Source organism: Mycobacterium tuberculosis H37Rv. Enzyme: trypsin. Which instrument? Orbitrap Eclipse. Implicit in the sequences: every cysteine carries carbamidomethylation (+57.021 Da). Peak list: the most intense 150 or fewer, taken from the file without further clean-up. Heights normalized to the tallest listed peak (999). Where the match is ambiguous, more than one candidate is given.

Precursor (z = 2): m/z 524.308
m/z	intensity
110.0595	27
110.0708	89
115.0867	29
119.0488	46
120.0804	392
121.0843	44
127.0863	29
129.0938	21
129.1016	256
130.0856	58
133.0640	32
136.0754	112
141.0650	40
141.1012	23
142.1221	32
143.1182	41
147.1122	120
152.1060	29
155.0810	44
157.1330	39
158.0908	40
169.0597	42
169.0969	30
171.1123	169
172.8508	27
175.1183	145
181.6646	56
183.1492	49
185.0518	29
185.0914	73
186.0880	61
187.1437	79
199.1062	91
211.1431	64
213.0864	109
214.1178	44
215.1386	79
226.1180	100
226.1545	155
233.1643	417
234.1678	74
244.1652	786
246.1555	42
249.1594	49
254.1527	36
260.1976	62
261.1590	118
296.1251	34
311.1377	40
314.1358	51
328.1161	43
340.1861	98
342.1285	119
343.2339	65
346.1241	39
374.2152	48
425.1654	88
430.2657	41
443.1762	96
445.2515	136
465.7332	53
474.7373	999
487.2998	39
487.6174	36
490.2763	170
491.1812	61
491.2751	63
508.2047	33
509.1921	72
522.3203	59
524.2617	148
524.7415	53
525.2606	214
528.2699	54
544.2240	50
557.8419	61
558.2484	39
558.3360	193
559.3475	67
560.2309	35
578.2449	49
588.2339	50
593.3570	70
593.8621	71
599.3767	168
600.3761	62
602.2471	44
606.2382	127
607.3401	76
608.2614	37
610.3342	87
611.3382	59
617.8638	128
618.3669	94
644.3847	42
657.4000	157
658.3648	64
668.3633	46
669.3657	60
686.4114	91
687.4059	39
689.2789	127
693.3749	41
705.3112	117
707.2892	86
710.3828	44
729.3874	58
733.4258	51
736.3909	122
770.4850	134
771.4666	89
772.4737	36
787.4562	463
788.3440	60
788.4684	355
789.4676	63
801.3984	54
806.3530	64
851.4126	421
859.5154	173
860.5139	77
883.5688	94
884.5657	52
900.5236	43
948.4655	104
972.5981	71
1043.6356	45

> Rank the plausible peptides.
FLTSPIEIK
Probability correct: 0.99

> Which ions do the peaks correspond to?
120.0804: immonium F
121.0843: immonium F M+1
129.1016: y1-H2O
130.0856: y1-NH3
147.1122: y1
233.1643: a2
234.1678: a2 M+1
260.1976: y2
261.1590: b2
599.3767: y5
600.3761: y5 M+1
686.4114: y6
787.4562: y7
900.5236: y8
Probably mixed in: LTDDDKLLVLAQAR/3 at m/z 524.30, with y1 175.1183, b2 215.1386, y2 246.1555, y3 374.2152, y4 445.2515, y5 558.3360, y6 657.4000, y7 770.4850, b7 801.3984, y8 883.5688